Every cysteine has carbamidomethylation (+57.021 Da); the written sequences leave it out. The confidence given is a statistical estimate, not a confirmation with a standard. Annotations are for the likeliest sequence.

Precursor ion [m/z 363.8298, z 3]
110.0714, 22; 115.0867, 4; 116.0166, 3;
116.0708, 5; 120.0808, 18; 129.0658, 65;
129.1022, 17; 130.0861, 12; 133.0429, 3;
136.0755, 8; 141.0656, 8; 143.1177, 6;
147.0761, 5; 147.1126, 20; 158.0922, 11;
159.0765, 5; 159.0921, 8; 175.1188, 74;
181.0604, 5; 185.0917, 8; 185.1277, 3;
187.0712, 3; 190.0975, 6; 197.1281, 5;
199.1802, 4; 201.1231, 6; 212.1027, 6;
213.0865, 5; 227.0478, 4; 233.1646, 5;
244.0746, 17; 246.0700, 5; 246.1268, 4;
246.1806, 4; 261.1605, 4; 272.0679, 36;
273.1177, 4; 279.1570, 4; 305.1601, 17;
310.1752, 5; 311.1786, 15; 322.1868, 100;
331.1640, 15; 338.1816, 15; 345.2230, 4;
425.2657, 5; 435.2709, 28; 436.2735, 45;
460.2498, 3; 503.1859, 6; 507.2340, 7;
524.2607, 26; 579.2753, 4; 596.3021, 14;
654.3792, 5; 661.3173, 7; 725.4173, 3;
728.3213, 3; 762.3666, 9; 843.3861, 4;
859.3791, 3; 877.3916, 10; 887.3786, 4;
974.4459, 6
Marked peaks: y1 at 175.1188; y2 at 338.1816; y3 at 524.2607; y4 at 661.3173; y4²⁺ at 331.1640; y5 at 762.3666; y6 at 877.3916; y7 at 974.4459; b2 at 213.0865; y1-NH3 at 158.0922; y3-NH3 at 507.2340; y6-H2O at 859.3791; a2 at 185.0917; imm. H at 110.0714; imm. Y at 136.0755; imm. W at 159.0921
Match: DPDTHWYR
Confidence in the match: 99%
Explained intensity: 29%
Cleavages seen: 7 of 7
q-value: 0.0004

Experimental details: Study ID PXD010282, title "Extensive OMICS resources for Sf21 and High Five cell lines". Organisms in this study: Spodoptera frugiperda and Trichoplusia ni. Conditions of this sample: strain: Sf21; material: cells; extract: tryptic peptides, high pH reversed-phase prefractionated; method: MaxQuant Andromeda peak list, HCD FTMS. The peptides result from digestion with trypsin. The peak lists were processed by MaxQuant, which moves fragments of known charge to their 1+ m/z.